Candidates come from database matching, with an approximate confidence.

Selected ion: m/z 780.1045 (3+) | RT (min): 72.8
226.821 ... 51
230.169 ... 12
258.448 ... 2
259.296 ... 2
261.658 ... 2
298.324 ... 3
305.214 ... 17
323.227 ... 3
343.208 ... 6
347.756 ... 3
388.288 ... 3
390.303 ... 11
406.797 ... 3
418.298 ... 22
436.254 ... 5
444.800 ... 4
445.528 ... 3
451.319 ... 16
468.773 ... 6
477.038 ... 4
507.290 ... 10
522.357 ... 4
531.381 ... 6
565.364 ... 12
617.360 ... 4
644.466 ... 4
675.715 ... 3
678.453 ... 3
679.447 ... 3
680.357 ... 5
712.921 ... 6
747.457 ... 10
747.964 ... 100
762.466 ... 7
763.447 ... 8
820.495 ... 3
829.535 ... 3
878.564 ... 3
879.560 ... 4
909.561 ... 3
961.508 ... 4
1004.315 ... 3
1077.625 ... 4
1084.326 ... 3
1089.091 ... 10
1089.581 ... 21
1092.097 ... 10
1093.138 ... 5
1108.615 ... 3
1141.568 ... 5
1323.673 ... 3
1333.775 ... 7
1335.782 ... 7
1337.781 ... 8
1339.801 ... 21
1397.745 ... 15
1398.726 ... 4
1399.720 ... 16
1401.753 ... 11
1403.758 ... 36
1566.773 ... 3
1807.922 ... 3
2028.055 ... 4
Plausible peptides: {"[+304.2071]-IILQGWANSDEEAK[+304.2071]R": 0.90}
Elemental formula: C91[13C]14H170N24[15N]4O31
Cleavages seen: 8 of 14
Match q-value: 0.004
Source protein: Putative pilus assembly transmembrane protein (PilQ, Q6MRH2)
Precursor neutral mass: 2337.292 Da
Stretches of unproven order: A7-D10, A13-R15
Labelled peaks:
678.45: y3
468.77: y5²⁺
1323.67: y9
1566.77: y11
1807.92: y13
418.30: b1
531.38: b2
644.47: b3
829.54: b5
390.30: a1
305.21: cleaved tag

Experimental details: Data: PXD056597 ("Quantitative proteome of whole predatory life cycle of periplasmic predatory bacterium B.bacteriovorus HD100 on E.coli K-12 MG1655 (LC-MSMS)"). Material from Bdellovibrio bacteriovorus HD100 was analysed. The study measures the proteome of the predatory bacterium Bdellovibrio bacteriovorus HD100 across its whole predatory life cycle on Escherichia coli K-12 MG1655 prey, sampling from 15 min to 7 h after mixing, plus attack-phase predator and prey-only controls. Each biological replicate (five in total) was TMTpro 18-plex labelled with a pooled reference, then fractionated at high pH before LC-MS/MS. Experimental condition: strain: HD100 and K-12 MG1655; material: cell pellet; genotype: wild type; medium: Ca/HEPES buffer. Digestion of the proteins employed trypsin. Spectra from Orbitrap Fusion Lumos.